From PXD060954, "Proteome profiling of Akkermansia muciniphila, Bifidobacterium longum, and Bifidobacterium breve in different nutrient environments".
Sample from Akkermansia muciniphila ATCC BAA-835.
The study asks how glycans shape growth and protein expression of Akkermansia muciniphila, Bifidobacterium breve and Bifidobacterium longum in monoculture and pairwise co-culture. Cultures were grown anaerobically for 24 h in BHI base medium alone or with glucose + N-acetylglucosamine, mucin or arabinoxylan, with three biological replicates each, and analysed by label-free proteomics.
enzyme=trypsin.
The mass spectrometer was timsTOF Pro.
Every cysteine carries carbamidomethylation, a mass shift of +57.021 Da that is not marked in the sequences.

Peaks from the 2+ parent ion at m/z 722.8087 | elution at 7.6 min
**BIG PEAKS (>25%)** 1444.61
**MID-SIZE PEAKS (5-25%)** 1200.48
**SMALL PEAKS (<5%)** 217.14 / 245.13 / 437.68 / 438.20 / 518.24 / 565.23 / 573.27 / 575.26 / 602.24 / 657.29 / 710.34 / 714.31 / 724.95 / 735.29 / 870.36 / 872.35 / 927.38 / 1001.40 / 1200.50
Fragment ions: y(5)+ at 518.24, y(6)+ +G at 575.26, y(7)+ +C at 735.29, y(8)+ +H at 872.35, y(9)+ +E at 1001.40, y(11)++ +GA at 565.23, y(12)+ +A at 1200.48, y(13)++ +I at 657.29, b(2)+ +MI at 245.13, b(6)+ at 573.27, b(7)+ +H at 710.34, b(8)+ +C at 870.36, b(9)+ +G at 927.38, a(2)+ at 217.14, precursor-NH3++ at 714.31, precursor+ at 1444.61
Ranked matches:
1. MIAGAEHCGPGGCK	0.99
Elemental formula: C57H93N19O19S3 | Intensity explained: 95% | Cleavages seen: 8 of 13